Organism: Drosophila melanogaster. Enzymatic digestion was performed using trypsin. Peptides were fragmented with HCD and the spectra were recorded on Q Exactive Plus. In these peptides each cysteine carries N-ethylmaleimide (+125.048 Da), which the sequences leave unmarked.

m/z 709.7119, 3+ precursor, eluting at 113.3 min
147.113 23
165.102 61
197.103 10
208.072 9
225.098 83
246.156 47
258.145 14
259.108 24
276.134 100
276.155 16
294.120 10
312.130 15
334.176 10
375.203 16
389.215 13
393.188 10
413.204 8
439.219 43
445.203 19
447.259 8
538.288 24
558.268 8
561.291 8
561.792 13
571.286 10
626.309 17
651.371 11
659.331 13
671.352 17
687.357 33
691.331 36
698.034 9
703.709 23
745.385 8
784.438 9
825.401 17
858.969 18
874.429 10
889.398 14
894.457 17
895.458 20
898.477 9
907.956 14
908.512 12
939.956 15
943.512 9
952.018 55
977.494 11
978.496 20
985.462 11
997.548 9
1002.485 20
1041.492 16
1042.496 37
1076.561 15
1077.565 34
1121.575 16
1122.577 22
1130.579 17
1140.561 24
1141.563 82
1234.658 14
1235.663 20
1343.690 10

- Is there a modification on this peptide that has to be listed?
  No reportable modification.

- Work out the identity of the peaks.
  147.113: y1 +K, 389.215: y3 +NQ, 745.385: y6 +NLE, 874.429: y7 +E, 1002.485: y8 +Q, 1130.579: y9 +K, 1343.690: y11 +NV, 858.969: y14^2 +FLI, 952.018: y16^2 +SV, 225.098: b2 +SH, 312.130: b3 +S, 558.268: b5 +VF, 671.352: b6 +L, 784.438: b7 +I, 898.477: b8 +N, 997.548: b9 +V, 258.145: y2-NH3, 985.462: y8-NH3, 943.512: y16-NH3^2, 294.120: b3-H2O, 393.188: b4-H2O, 197.103: a2, 703.709: precursor-H2O^3, 334.176: internal SVF, 447.259: internal SVFL

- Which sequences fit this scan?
  SHSVFLINVKQENLENQK, probability 99%

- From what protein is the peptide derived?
  Kinesin heavy chain (Khc, P17210), residues 211 to 228; number of other genes with the same peptide: 1.

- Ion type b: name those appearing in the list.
  b2, b3, b5, b6, b7, b8 and b9.

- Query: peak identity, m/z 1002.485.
  That peak, m/z 1002.485, is y8: the last 8 residues (QENLENQK), charge 1+.